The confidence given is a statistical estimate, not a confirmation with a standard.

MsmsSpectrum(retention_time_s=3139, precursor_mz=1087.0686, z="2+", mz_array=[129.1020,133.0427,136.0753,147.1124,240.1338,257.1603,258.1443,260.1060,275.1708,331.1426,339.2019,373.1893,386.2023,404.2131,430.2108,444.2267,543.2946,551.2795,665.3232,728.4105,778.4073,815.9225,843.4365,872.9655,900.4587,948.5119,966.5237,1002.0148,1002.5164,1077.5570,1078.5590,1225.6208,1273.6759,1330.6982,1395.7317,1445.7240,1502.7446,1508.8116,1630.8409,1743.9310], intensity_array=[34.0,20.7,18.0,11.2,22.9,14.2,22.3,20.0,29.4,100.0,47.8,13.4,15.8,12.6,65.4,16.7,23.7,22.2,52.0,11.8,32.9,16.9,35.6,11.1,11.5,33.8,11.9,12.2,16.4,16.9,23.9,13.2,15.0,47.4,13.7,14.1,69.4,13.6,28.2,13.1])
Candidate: AVC[Carbamidomethyl]VLKGDGPVQ[Deamidated]GIINFEQK
Estimated probability: 99%
Modifications: carbamidomethylation on C3 and deamidation on Q12
Molecular formula: C96H157N25O30S
Calculated monoisotopic mass: 2172.1249 Da
Cleavages seen: 16 of 19
From protein: Superoxide dismutase [Cu-Zn] (SOD1, P00441)
Observed mass: 2172.123 Da
Residues the ladder does not order: A1-V2, P10-V11, G13-I14
Annotated peaks: y1 at 147.11; y2 at 275.17; y3 at 404.21; y4 at 551.28; y5 at 665.32; y6 at 778.41; y8 at 948.51; y9 at 1077.56; y11 at 1273.68; y12 at 1330.70; y13 at 1445.72; y14 at 1502.74; y15 at 1630.84; y15 2+ at 815.92; y16 at 1743.93; y18 2+ at 1002.01; b3 at 331.14; b4 at 430.21; b5 at 543.29; b7 at 728.41; b8 at 843.44; b9 at 900.46; b12 at 1225.62; b14 at 1395.73; b15 at 1508.81; y1-H2O at 129.10; y2-H2O at 257.16; y2-NH3 at 258.14; y3-H2O at 386.20; prec-NH3 2+ at 1078.56; int(VC[Carbamidomethyl]) at 260.11; int(C[Carbamidomethyl]VL) at 373.19; Imm-C(cam) at 133.04; y18 2+ M+1 at 1002.52

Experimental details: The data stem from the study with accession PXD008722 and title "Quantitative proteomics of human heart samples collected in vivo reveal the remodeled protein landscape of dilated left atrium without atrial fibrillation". Organism: Homo sapiens. Experimental condition: material: right atrium biopsy; clinical group: mitral valve regurgitation; fraction: 12. Proteins were digested with trypsin. Note that the data were acquired on Q Exactive with HCD fragmentation.